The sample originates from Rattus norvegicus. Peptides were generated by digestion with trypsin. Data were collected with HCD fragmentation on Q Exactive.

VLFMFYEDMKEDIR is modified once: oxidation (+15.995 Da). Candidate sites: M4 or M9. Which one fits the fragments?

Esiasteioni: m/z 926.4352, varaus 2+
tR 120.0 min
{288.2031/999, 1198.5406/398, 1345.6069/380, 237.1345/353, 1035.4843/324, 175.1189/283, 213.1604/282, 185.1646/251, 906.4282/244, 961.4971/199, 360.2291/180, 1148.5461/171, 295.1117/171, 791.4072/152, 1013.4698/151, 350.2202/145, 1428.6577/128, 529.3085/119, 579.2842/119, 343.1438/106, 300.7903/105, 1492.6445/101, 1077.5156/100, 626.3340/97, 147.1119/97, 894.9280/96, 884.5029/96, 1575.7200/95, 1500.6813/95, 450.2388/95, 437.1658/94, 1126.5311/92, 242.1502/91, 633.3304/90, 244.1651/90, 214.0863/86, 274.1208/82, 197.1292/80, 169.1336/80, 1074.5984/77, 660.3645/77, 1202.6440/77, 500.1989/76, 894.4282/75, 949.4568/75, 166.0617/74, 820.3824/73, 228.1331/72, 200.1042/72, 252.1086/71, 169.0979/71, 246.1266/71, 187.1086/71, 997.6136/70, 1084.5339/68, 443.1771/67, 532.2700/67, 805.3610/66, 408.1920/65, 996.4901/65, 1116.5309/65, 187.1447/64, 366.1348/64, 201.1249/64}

The residue carrying it is M4: VLFM[Oxidation]FYEDMKEDIR. The ion evidence from y8 at 1035.4843, y9 at 1198.5406 and y10 at 1345.6069 matches a modified M4 and not a modification on M9.

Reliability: high, 99%
Peak annotations:
* 175.12 = y1
* 185.16 = a2
* 213.16 = b2
* 288.20 = y2
* 295.11 = internal FM[Oxidation]
* 360.23 = b3
* 408.19 = internal LFM[Oxidation]
* 532.27 = y4
* 660.36 = y5
* 791.41 = y6
* 906.43 = y7
* 1035.48 = y8
* 1198.54 = y9
* 1345.61 = y10
* 1492.64 = y11
* 1500.68 = b12-CH4SO
* 1575.72 = y12-CH4SO